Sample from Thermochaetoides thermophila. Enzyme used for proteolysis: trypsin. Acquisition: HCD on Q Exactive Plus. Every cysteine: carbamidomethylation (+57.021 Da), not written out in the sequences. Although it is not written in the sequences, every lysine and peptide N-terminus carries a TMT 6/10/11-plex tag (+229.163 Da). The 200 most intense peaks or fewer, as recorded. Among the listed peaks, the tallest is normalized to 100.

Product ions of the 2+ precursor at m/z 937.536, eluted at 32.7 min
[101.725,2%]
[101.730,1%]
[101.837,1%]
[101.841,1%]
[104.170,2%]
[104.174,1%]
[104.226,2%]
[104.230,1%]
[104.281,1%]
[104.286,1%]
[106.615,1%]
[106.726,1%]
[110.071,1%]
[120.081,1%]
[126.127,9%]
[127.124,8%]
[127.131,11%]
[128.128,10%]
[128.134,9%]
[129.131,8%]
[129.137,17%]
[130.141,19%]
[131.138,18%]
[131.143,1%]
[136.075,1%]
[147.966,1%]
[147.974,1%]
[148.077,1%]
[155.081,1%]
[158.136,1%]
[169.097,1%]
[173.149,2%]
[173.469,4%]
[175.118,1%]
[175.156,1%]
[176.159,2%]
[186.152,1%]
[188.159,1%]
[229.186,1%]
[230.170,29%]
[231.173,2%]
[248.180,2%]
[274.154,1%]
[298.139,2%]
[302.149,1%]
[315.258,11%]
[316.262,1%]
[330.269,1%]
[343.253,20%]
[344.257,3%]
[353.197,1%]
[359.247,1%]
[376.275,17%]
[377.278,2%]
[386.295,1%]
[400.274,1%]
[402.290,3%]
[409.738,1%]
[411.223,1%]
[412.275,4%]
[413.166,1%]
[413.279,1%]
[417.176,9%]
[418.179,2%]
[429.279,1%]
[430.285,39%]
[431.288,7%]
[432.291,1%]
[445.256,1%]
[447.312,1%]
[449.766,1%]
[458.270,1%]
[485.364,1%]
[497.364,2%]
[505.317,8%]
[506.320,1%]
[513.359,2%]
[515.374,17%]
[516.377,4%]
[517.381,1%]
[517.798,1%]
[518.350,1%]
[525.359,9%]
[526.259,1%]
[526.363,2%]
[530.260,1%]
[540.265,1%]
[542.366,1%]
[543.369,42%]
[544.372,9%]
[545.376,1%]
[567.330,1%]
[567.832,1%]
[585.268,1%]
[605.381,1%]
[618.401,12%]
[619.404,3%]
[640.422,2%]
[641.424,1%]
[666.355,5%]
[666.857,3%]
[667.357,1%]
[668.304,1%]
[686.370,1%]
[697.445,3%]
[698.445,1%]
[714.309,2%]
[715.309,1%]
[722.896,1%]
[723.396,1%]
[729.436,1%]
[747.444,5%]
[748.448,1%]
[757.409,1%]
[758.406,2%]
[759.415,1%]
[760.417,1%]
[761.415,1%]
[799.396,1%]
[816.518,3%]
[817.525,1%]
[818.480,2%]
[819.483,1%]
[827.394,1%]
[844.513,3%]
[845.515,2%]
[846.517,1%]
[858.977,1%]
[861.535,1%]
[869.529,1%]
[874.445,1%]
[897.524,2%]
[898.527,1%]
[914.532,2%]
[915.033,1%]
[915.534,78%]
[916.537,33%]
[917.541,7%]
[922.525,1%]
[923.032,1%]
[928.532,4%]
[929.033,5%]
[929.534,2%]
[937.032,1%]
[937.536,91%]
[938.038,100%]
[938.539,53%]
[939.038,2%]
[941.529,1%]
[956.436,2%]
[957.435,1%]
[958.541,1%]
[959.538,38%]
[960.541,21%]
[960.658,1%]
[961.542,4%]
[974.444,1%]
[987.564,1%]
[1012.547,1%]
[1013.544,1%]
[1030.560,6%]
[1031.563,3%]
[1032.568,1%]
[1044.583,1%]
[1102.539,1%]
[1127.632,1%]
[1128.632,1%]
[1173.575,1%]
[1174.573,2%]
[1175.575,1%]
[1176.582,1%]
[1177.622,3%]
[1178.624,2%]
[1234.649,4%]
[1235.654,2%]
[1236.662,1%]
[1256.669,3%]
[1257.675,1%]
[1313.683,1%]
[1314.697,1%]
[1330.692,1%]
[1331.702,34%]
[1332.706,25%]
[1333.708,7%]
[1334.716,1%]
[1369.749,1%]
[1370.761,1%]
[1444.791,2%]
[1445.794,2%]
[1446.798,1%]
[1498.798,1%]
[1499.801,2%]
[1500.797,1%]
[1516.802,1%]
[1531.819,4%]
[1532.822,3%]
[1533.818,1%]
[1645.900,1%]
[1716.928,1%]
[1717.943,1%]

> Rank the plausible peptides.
{"ISLPGFDPAELEK": "99%"}

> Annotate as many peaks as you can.
120.081 = imm F, 126.127 = reporter, 127.124 = reporter, 127.131 = reporter, 128.128 = reporter, 128.134 = reporter, 129.131 = reporter, 129.137 = reporter, 130.141 = reporter, 131.138 = reporter, 131.143 = reporter, 155.081 = internal PG, 169.097 = internal PA, 230.170 = whole tag, 231.173 = whole tag M+1, 298.139 = internal PAE, 302.149 = internal PGF, 315.258 = a1, 316.262 = a1 M+1, 343.253 = b1, 344.257 = b1 M+1, 359.247 = y1-NH3, 376.275 = y1, 377.278 = y1 M+1, 402.290 = a2, 411.223 = internal PAEL, 412.275 = b2-H2O, 413.166 = internal DPAE, 413.279 = b2-H2O M+1, 417.176 = internal PGFD, 418.179 = internal PGFD M+1, 430.285 = b2, 431.288 = b2 M+1, 432.291 = b2 M+2, 458.270 = y6++, 505.317 = y2, 506.320 = y2 M+1, 515.374 = a3, 516.377 = a3 M+1, 517.381 = a3 M+2, 525.359 = b3-H2O, 526.363 = b3-H2O M+1, 540.265 = internal PAELE, 543.369 = b3, 544.372 = b3 M+1, 545.376 = b3 M+2, 585.268 = internal PGFDPA, 618.401 = y3, 619.404 = y3 M+1, 640.422 = b4, 641.424 = b4 M+1, 666.355 = y10++, 666.857 = y10++ M+1, 667.357 = y10++ M+2, 697.445 = b5, 698.445 = b5 M+1, 722.896 = y11++, 723.396 = y11++ M+1, 729.436 = y4-H2O, 747.444 = y4, 748.448 = y4 M+1, 757.409 = y12-H2O++, 816.518 = a6, 817.525 = a6 M+1, 818.480 = y5, 819.483 = y5 M+1, 844.513 = b6, 845.515 = b6 M+1, 846.517 = b6 M+2, 897.524 = y6-H2O, 898.527 = y6-H2O M+1, 915.534 = y6, 916.537 = y6 M+1, 917.541 = y6 M+2, 928.532 = precursor-H2O++, 929.033 = precursor-H2O++ M+1, 929.534 = precursor-H2O++ M+2, 937.536 = precursor++, 938.038 = precursor++ M+1, 938.539 = precursor++ M+2, 939.038 = precursor++ M+3, 941.529 = b7-H2O, 959.538 = b7, 960.541 = b7 M+1, 961.542 = b7 M+2, 1012.547 = y7-H2O, 1030.560 = y7, 1031.563 = y7 M+1, 1032.568 = y7 M+2, 1127.632 = b9, 1128.632 = b9 M+1, 1177.622 = y8, 1178.624 = y8 M+1, 1234.649 = y9, 1235.654 = y9 M+1, 1236.662 = y9 M+2, 1256.669 = b10, 1257.675 = b10 M+1, 1313.683 = y10-H2O, 1314.697 = y10-H2O M+1, 1331.702 = y10, 1332.706 = y10 M+1, 1333.708 = y10 M+2, 1334.716 = y10 M+3, 1369.749 = b11, 1370.761 = b11 M+1, 1444.791 = y11, 1445.794 = y11 M+1, 1446.798 = y11 M+2, 1498.798 = b12, 1499.801 = b12 M+1, 1500.797 = b12 M+2, 1531.819 = y12, 1532.822 = y12 M+1, 1533.818 = y12 M+2

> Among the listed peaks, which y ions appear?
y1, y2, y3, y4, y5, y6, y7, y8, y9, y10, y11 and y12.

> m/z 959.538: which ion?
m/z 959.538, ion b7, the first 7 residues (ISLPGFD), charge 1+.

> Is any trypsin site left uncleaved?
The peptide contains none.